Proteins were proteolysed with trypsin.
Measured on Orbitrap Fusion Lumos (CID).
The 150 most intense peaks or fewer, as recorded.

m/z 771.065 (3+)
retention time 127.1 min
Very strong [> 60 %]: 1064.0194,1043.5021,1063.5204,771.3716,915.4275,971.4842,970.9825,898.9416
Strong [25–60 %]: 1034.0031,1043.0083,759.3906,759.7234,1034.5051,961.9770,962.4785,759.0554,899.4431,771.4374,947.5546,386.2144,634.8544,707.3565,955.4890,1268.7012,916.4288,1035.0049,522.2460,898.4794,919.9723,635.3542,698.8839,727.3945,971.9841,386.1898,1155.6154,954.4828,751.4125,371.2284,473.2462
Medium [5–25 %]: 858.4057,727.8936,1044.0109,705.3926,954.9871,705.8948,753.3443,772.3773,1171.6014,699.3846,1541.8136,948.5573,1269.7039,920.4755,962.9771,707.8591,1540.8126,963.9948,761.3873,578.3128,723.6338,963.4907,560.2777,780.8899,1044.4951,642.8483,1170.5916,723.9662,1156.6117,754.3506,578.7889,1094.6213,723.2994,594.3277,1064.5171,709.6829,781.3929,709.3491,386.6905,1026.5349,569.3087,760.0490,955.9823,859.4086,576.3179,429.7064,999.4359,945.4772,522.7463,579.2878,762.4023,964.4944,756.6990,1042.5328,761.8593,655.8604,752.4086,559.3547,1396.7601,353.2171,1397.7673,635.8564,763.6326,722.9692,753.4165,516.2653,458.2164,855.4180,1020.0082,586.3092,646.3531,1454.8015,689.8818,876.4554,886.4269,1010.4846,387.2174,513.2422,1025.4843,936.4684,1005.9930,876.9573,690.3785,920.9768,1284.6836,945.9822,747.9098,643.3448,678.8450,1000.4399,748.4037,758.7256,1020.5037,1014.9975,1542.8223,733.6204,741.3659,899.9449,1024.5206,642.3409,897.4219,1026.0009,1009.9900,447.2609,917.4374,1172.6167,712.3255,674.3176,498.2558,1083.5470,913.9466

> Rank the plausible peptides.
LIGSPPWFGSLIQGSPNSSPNR
Chance of being right: 99%
Competing matches: none close

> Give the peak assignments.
{"386.2144": "y(3)", "473.2462": "y(4)", "560.2777": "y(5)", "674.3176": "y(6)", "386.1898": "y(7)++", "858.4057": "y(8)", "429.7064": "y(8)++", "915.4275": "y(9)", "458.2164": "y(9)++", "522.2460": "y(10)++", "578.7889": "y(11)++", "678.8450": "y(13)++", "707.3565": "y(14)++", "780.8899": "y(15)++", "970.9825": "y(18)++", "1043.0083": "y(20)++", "371.2284": "b(4)", "751.4125": "b(7)", "898.4794": "b(8)", "1042.5328": "b(10)", "1155.6154": "b(11)", "1268.7012": "b(12)", "1396.7601": "b(13)", "1540.8126": "b(15)", "897.4219": "y(9)-H2O", "513.2422": "y(10)-H2O++", "913.9466": "y(17)-NH3++", "961.9770": "y(18)-H2O++", "1005.9930": "y(19)-NH3++", "1034.0031": "y(20)-H2O++", "353.2171": "b(4)-H2O", "1024.5206": "b(10)-H2O", "386.6905": "y(7)++ 13C", "387.2174": "y(3) 13C", "522.7463": "y(10)++ 13C", "579.2878": "y(11)++ 13C", "707.8591": "y(14)++ 13C", "781.3929": "y(15)++ 13C", "859.4086": "y(8) 13C", "916.4288": "y(9) 13C", "917.4374": "y(9) 13C2", "962.4785": "y(18)-H2O++ 13C", "962.9771": "y(18)-H2O++ 13C2", "971.4842": "y(18)++ 13C", "971.9841": "y(18)++ 13C2", "1034.5051": "y(20)-H2O++ 13C", "1035.0049": "y(20)-H2O++ 13C2", "1043.5021": "y(20)++ 13C", "1044.0109": "y(20)++ 13C2", "1156.6117": "b(11) 13C", "1269.7039": "b(12) 13C", "1397.7673": "b(13) 13C", "1541.8136": "b(15) 13C", "1542.8223": "b(15) 13C2"}

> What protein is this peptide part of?
Inactive serine/threonine-protein kinase TEX14 (Tex14, Q7M6U3), residues 172 to 193.

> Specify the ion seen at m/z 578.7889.
What appears at m/z 578.7889 is y(11)++, namely the last 11 residues (IQGSPNSSPNR), charge 2+.

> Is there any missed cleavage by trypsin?
None were missed.

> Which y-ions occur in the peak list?
y3, y4, y5, y6, y7, y8, y9, y10, y11, y13, y14, y15, y18 and y20.